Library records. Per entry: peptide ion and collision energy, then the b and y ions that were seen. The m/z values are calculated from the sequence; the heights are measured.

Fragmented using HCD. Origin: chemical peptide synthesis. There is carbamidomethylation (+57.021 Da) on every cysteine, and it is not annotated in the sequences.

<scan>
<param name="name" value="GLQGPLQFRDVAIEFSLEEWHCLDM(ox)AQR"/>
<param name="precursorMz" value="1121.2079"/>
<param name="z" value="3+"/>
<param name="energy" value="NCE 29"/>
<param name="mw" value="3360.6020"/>
<MZ>175.119 521.250 523.729 616.769 636.277 681.290 762.912 909.392 1046.451 1065.547 1112.585 1227.116 1232.530 1361.573 1395.774 1421.187</MZ>
<int>50 75 75 50 25 25 25 100 100 25 75 25 50 25 50 50</int>
<assignment>"y1" "y4" "y8^2" "y9^2" "y5" "y10^2" "b14^2" "y7" "y8" "b19^2" "b10" "b21^2" "y9" "y10" "b13" "b24^2"</assignment>
</scan>

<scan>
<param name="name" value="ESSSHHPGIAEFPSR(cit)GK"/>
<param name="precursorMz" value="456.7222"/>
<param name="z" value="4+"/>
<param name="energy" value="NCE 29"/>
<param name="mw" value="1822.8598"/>
<MZ>147.113 204.134 217.082 273.156 346.690 361.219 410.173 448.251 466.715 502.233 528.205 545.304 566.755 640.289 665.264 692.373 819.338 932.422 1003.459 1132.502</MZ>
<int>4 21 4 49 1 6 14 35 25 52 3 89 100 7 20 4 5 5 6 7</int>
<assignment>"y1" "y2" "b2" "y5^2" "y6^2" "y3" "b8^2" "y4" "b9^2" "b10^2" "b5" "y5" "b11^2" "b12^2" "b6" "y6" "b8" "b9" "b10" "b11"</assignment>
</scan>

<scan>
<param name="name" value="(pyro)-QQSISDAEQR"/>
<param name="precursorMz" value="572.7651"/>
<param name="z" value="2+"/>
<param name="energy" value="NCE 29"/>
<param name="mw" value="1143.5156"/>
<MZ>175.119 240.098 303.178 327.130 409.704 432.220 440.214 503.257 527.246 618.284 705.316 818.400 905.432</MZ>
<int>11 16 9 26 1 7 6 17 5 20 100 6 8</int>
<assignment>"y1" "b2" "y2" "b3" "y7^2" "y3" "b4" "y4" "b5" "y5" "y6" "y7" "y8"</assignment>
</scan>

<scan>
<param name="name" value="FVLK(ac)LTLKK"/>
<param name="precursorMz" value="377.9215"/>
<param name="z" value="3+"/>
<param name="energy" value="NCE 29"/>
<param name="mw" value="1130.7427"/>
<MZ>147.113 247.144 275.208 360.228 386.768 388.292 443.310 489.340 492.844 602.424 772.529 885.613</MZ>
<int>27 21 29 2 37 15 100 39 18 92 66 12</int>
<assignment>"y1" "b2" "y2" "b3" "y6^2" "y3" "y7^2" "y4" "y8^2" "y5" "y6" "y7"</assignment>
</scan>

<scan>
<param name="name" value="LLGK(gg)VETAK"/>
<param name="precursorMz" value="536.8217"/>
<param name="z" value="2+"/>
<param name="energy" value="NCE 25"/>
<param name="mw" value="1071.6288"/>
<MZ>147.113 218.150 227.175 284.197 319.198 395.227 423.738 448.240 480.280 526.335 547.309 625.403 754.446 789.446 846.468 855.493 926.531 959.552</MZ>
<int>4 3 27 2 5 2 26 5 25 5 12 4 3 6 100 1 3 9</int>
<assignment>"y1" "y2" "b2" "b3" "y3" "y6^2" "y7^2" "y4" "y8^2" "b4" "y5" "b5" "b6" "y6" "y7" "b7" "b8" "y8"</assignment>
</scan>

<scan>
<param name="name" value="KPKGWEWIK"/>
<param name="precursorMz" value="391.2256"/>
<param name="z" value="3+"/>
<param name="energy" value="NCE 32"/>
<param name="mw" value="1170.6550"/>
<MZ>147.113 226.155 260.197 446.276 456.740 473.761 513.282 522.287 575.319 597.351 726.393 761.398 818.420 912.473 946.515</MZ>
<int>97 58 40 40 3 35 3 55 20 5 10 10 100 8 35</int>
<assignment>"y1" "b2" "y2" "y3" "b7^2" "y7^2" "b8^2" "y8^2" "y4" "b5" "b6" "y5" "y6" "b7" "y7"</assignment>
</scan>

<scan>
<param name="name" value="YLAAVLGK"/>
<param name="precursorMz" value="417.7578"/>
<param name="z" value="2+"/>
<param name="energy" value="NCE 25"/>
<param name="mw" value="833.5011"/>
<MZ>147.113 204.134 277.155 317.218 348.192 416.287 487.324 558.361 671.445</MZ>
<int>1 8 21 9 3 5 12 100 20</int>
<assignment>"y1" "y2" "b2" "y3" "b3" "y4" "y5" "y6" "y7"</assignment>
</scan>

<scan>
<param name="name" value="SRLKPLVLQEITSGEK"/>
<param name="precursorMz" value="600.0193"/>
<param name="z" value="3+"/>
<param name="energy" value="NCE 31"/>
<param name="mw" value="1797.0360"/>
<MZ>147.113 244.140 276.155 291.690 317.674 333.177 348.232 357.224 397.766 420.209 446.225 454.308 485.319 502.767 518.337 521.257 582.859 608.843 634.341 657.369 689.924 695.456 763.383 794.525 826.473 891.442 907.609 1004.526 1035.667 1103.594 1164.710 1216.678</MZ>
<int>33 9 5 11 2 17 38 9 80 38 5 34 48 7 15 68 24 2 62 6 4 36 100 38 6 88 13 73 2 14 3 3</int>
<assignment>"y1" "b2" "y2" "b5^2" "y6^2" "y3" "b6^2" "b3" "b7^2" "y4" "y8^2" "b8^2" "b4" "y9^2" "b9^2" "y5" "b10^2" "y11^2" "y6" "y12^2" "b12^2" "b6" "y7" "b7" "b15^2" "y8" "b8" "y9" "b9" "y10" "b10" "y11"</assignment>
</scan>

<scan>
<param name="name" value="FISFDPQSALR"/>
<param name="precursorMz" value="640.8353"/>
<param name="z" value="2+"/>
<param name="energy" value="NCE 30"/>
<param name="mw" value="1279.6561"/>
<MZ>175.119 261.160 288.203 336.195 348.192 359.240 393.709 446.272 574.331 610.287 671.383 786.410 933.479 1020.511 1133.595</MZ>
<int>4 24 1 8 8 2 2 3 2 2 96 21 16 100 2</int>
<assignment>"y1" "b2" "y2" "y6^2" "b3" "y3" "y7^2" "y4" "y5" "b5" "y6" "y7" "y8" "y9" "y10"</assignment>
</scan>

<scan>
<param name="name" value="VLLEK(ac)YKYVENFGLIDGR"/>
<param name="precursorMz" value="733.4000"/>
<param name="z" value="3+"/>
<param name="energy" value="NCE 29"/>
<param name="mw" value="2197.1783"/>
<MZ>175.119 213.160 232.140 326.244 347.167 389.216 455.286 460.251 540.310 573.336 589.845 625.392 630.357 654.366 705.872 711.387 777.425 784.922 787.404 788.455 872.457 891.468 916.550 936.978 993.520 1020.511 1050.062 1079.614 1119.579 1178.682 1282.643 1307.725 1410.738 1421.767 1573.801</MZ>
<int>4 59 57 10 27 1 3 38 5 21 2 6 100 4 8 2 33 1 14 9 18 28 5 26 53 29 10 19 13 8 19 6 4 3 4</int>
<assignment>"y1" "b2" "y2" "b3" "y3" "y7^2" "b4" "y4" "b8^2" "y5" "b9^2" "b5" "y6" "b10^2" "y12^2" "b11^2" "y7" "b12^2" "y13^2" "b6" "y14^2" "y8" "b7" "y15^2" "y16^2" "y9" "y17^2" "b8" "y10" "b9" "y11" "b10" "y12" "b11" "y13"</assignment>
</scan>

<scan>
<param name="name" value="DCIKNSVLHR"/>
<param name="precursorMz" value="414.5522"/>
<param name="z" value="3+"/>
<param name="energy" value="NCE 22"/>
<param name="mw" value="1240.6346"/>
<MZ>156.593 175.119 213.135 262.669 276.065 306.185 312.178 359.663 363.206 389.149 425.262 427.254 483.796 517.244 524.330 534.269 563.811 611.362 631.287 718.319 725.405 817.387</MZ>
<int>3 8 17 3 16 3 27 12 3 4 100 15 32 1 6 2 5 3 4 34 5 11</int>
<assignment>"y2^2" "y1" "y3^2" "y4^2" "b2" "y5^2" "y2" "b6^2" "y6^2" "b3" "y3" "y7^2" "y8^2" "b4" "y4" "b9^2" "y9^2" "y5" "b5" "b6" "y6" "b7"</assignment>
</scan>

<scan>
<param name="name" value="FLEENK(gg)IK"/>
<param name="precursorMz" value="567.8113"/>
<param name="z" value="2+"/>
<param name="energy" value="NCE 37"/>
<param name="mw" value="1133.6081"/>
<MZ>147.113 260.197 261.160 502.335 519.245 616.378 745.420 874.463 987.547</MZ>
<int>18 12 38 26 1 35 46 100 23</int>
<assignment>"y1" "y2" "b2" "y3" "b4" "y4" "y5" "y6" "y7"</assignment>
</scan>

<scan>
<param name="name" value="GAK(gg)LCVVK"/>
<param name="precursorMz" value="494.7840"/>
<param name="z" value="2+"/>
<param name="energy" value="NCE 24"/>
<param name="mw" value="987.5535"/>
<MZ>129.066 147.113 246.181 345.250 371.204 372.197 430.755 466.273 484.288 505.280 618.364 644.318 743.387 842.455 860.502</MZ>
<int>9 41 19 12 59 6 100 72 20 42 86 6 23 33 31</int>
<assignment>"b2" "y1" "y2" "y3" "b3" "b6^2" "y6^2" "y7^2" "b4" "y4" "y5" "b5" "b6" "b7" "y6"</assignment>
</scan>

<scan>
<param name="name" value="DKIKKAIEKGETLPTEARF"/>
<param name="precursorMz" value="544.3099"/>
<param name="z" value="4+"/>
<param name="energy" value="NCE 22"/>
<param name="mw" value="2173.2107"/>
<MZ>166.086 360.687 393.224 447.929 485.624 517.975 522.267 551.658 594.672 620.867 623.315 644.370 671.390 720.367 727.932</MZ>
<int>2 100 4 1 51 12 9 8 1 5 11 2 7 36 80</int>
<assignment>"y1" "y6^2" "y3" "b12^3" "b13^3" "b14^3" "y4" "b15^3" "b16^3" "b11^2" "y5" "y17^3" "b12^2" "y6" "b13^2"</assignment>
</scan>